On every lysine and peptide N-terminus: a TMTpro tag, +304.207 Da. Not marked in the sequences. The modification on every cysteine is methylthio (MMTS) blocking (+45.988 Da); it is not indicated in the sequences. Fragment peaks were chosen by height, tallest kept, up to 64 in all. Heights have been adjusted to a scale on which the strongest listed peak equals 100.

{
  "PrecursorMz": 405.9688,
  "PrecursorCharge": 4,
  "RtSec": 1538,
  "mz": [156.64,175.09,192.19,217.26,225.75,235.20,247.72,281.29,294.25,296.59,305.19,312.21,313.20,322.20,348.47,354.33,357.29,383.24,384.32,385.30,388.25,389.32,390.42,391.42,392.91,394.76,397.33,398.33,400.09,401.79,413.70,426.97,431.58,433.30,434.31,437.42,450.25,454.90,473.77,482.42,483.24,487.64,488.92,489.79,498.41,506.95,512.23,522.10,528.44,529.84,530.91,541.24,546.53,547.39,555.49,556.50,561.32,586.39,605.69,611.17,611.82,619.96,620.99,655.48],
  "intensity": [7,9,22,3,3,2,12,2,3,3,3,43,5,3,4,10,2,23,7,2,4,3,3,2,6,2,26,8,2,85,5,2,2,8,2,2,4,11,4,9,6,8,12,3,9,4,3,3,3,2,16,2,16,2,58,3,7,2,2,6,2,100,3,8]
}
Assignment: QQPHISNEAHR
Estimated confidence: 0.99
Monoisotopic mass: 1619.8453 Da; Intensity explained: 70%; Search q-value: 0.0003; Source protein: Protein TANC1 (TANC1, Q9C0D5); Location: 1834-1844; Taxon: Homo sapiens; Neutral mass: 1619.846 Da
Explained peaks:
175.09,y(1)
312.21,y(2)
383.24,y(3)
192.19,y(3)^2
512.23,y(4)
357.29,y(6)^2
413.70,y(7)^2
482.42,y(8)^2
530.91,y(9)^2
354.33,y(9)^3
433.30,b(1)
561.32,b(2)
454.90,b(5)^2
498.41,b(6)^2
555.49,b(7)^2
619.96,b(8)^2
546.53,b(7)-H2O^2
401.79,p-H2O^4
384.32,y(3)+i
434.31,b(1)+i

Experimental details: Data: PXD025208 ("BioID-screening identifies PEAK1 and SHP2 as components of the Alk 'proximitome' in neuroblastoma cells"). The sample is from Homo sapiens. The study used BioID proximity labelling to identify proteins near the receptor tyrosine kinase ALK in neuroblastoma cells. Cells expressing inducible ALK-BirA* fusions were stimulated with ALKAL ligands with or without the ALK inhibitor lorlatinib. Biotinylated proteins were pulled down and quantified by TMT multiplexing. Conditions of this sample: strain: neuroblastoma cell line expressing inducible ALK-BirA*; material: cells; extract: streptavidin pull-down of biotinylated proteins. Peptides were generated by digestion with trypsin. The spectra come from Orbitrap Fusion Lumos, and fragmentation was by CID. Low-resolution MS/MS; allow 0.5 m/z on fragment masses.